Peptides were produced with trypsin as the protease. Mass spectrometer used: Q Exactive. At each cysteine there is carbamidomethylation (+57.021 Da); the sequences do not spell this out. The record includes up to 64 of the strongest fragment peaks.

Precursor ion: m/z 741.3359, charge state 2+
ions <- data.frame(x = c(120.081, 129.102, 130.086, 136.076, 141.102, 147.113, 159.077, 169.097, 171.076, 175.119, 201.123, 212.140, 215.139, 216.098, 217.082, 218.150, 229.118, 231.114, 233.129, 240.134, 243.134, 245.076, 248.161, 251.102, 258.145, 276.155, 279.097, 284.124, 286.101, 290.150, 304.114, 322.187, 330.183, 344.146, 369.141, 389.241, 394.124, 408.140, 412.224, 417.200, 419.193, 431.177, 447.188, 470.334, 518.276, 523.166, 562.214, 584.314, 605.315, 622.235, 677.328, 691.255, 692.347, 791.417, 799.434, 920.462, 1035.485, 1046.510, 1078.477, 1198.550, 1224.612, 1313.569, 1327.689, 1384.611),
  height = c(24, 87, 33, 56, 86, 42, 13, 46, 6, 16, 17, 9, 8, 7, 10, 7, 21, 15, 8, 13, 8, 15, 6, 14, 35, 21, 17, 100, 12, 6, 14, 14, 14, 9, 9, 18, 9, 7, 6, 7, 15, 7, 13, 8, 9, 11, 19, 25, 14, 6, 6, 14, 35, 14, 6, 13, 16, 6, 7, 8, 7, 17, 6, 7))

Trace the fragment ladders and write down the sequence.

Precursor neutral mass is 1480.657 Da (m/z 741.3359, charge state 2+).

With water plus a proton (19.018) as the starting point, the y ladder from the C-terminus reads:
y1 147.113: +128.095 = K
y2 276.155: +129.042 = E
y3 389.241: +113.086 = L/I
y5 605.315: +216.074 = possibly D + T, or E + S
y6 692.347: +87.032 = S
y7 791.417: +99.070 = V
y8 920.462: +129.045 = E
y9 1035.485: +115.023 = D
y10 1198.550: +163.065 = Y
y11 1313.569: +115.019 = D
y12 1384.611: +71.042 = A
Gap between the last y ion and the whole peptide (MH+): 97.05 = P

b-ion series, N-terminus onward, starting at 1.007 (a proton):
b2 169.097: +168.090 = possibly A + P
b3 284.124: +115.027 = D
b4 447.188: +163.064 = Y
b5 562.214: +115.026 = D
b6 691.255: +129.041 = E

Combined: PADYDEVS[216.074 Da]LEK. These steps give only the mass of each gap. I and L are not distinguished.

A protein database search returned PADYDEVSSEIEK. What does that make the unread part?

SE accounts for the 216.074 gap (calc. 216.075).
Peptide mass: 1480.657 Da (calculated).

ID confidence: high
Marked peaks: [(129.102, "y(1)-H2O"), (130.086, "y(1)-NH3"), (136.076, "imm Y"), (141.102, "a(2)"), (147.113, "y(1)"), (169.097, "b(2)"), (201.123, "int(EV-CO)"), (215.139, "int(EI-CO)"), (217.082, "int(SE)"), (229.118, "int(EV)"), (243.134, "int(EI)"), (245.076, "int(DE)"), (251.102, "int(DY-CO)"), (258.145, "y(2)-H2O"), (276.155, "y(2)"), (279.097, "int(DY)"), (284.124, "b(3)"), (286.101, "int(SSE-H2O)"), (304.114, "int(SSE)"), (344.146, "int(DEV)"), (389.241, "y(3)"), (394.124, "int(DYD)"), (408.140, "int(YDE)"), (417.200, "int(SSEI)"), (419.193, "a(4)"), (431.177, "int(DEVS)"), (447.188, "b(4)"), (523.166, "int(DYDE)"), (562.214, "b(5)"), (605.315, "y(5)"), (691.255, "b(6)"), (692.347, "y(6)"), (791.417, "y(7)"), (920.462, "y(8)"), (1035.485, "y(9)"), (1198.550, "y(10)"), (1313.569, "y(11)"), (1384.611, "y(12)")]